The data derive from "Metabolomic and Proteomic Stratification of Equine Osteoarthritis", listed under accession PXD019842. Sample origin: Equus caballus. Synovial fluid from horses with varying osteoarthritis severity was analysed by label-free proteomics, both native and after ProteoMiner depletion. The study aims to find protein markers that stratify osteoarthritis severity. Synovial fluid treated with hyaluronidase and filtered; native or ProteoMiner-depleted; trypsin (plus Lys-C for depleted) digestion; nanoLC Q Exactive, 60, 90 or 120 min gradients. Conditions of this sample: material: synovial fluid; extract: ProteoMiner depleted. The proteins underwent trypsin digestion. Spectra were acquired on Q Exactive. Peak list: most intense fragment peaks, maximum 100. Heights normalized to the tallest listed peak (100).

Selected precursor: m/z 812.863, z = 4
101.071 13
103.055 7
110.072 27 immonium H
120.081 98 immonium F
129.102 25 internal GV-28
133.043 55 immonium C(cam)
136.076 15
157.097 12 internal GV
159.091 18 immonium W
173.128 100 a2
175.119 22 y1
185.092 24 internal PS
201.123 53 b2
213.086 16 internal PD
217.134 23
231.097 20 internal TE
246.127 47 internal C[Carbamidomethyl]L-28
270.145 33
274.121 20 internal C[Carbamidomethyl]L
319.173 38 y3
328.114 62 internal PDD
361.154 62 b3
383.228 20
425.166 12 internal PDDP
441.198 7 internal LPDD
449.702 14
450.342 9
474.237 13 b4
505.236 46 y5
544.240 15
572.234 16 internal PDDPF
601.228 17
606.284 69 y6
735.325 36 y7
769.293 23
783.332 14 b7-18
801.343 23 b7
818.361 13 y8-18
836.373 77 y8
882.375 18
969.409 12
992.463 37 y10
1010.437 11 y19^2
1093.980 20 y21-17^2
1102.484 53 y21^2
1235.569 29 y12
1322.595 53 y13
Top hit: TVC[Carbamidomethyl]LPDDPFPSGTEC[Carbamidomethyl]HISGWGVTETGEGSR
P(correct): 99%
Mods: carbamidomethylation on C3 and carbamidomethylation on C15; Elemental formula: C137H206N38O50S2; Monoisotopic mass: 3247.4186 Da; Share of listed intensity explained: 85%; Backbone bonds with an ion: 15 of 29; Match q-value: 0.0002; Source protein: Factor VII-activating protease (HABP2, A0A5F5PJC3); Residues: 392-421; Order taken from the database: T1-V2, P5-D7, P8-F9, P10-S11, G12-I17, G19-W20, G21-V22, G26-E27, G28-S29